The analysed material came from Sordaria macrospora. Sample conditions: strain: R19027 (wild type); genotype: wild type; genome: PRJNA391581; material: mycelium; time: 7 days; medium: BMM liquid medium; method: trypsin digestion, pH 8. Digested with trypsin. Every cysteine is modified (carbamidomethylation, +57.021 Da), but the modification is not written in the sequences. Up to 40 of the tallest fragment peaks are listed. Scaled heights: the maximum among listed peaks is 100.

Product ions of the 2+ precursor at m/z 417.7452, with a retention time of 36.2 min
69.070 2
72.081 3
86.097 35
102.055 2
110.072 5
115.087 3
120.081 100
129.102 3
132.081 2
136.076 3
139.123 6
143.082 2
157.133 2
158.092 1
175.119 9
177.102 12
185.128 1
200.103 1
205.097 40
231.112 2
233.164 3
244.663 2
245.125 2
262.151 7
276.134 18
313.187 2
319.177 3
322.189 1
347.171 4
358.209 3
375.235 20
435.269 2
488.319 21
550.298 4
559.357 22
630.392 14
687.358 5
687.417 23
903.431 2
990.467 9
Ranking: {"FGAAILSR": "confident, 99%"}
Intensity explained: 86% | Source protein: CMP/dCMP-type deaminase domain-containing protein (SMACR_00718, A0A8S9A6B5) | Residues: 50-57 | Termini: one end was not made by the enzyme | Order taken from the database: none
Peaks accounted for:
175.119,y1 +R
262.151,y2 +S
375.235,y3 +L
488.319,y4 +I
244.663,y4++
559.357,y5 +A
630.392,y6 +A
687.417,y7 +G
205.097,b2 +FG
276.134,b3 +A
347.171,b4 +A
158.092,y1-NH3
245.125,y2-NH3
358.209,y3-NH3
177.102,a2
319.177,a4
115.087,internal-AA-CO
143.082,internal-AA
157.133,internal-AI-CO
185.128,internal-AI
200.103,internal-GAA
313.187,internal-GAAI
86.097,immonium L/I
120.081,immonium F